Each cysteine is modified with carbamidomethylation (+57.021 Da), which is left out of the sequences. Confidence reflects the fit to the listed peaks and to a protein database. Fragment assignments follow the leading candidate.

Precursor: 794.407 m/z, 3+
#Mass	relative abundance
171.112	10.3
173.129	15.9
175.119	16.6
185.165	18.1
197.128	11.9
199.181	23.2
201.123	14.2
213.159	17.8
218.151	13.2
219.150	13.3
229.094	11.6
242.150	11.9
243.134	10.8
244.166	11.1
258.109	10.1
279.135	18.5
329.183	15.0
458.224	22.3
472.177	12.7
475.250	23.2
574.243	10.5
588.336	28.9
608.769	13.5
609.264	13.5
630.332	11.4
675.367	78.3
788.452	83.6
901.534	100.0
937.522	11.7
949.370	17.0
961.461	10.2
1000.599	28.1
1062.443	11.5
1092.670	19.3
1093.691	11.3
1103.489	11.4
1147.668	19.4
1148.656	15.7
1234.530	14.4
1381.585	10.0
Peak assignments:
185.165 → int(VL-CO)
201.123 → y2-NH3
213.159 → int(VL)
218.151 → y2
229.094 → b2
242.150 → int(LQ)
258.109 → int(QE)
329.183 → y3-H2O
458.224 → y4-NH3
472.177 → b4
475.250 → y4
588.336 → y5
608.769 → b11-H2O^2
609.264 → b11-NH3^2
675.367 → y6
788.452 → y7
901.534 → y8
949.370 → b8
1000.599 → y9
1062.443 → b9
1147.668 → y10
1234.530 → b11
1381.585 → b12
Shortlist:
- NNNEKDM[Dioxidation]ALTAFVLISLQEAK (prob. 80%)
- anything else (prob. 20%)
Neutral mass: 2380.199 Da

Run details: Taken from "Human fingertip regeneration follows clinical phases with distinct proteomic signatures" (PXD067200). Species sampled: Homo sapiens. Sample details: material: wound fluid; clinical group: fingertip amputation wound; treatment: silicone finger cap. The proteins were cleaved with trypsin. Spectra from Q Exactive HF.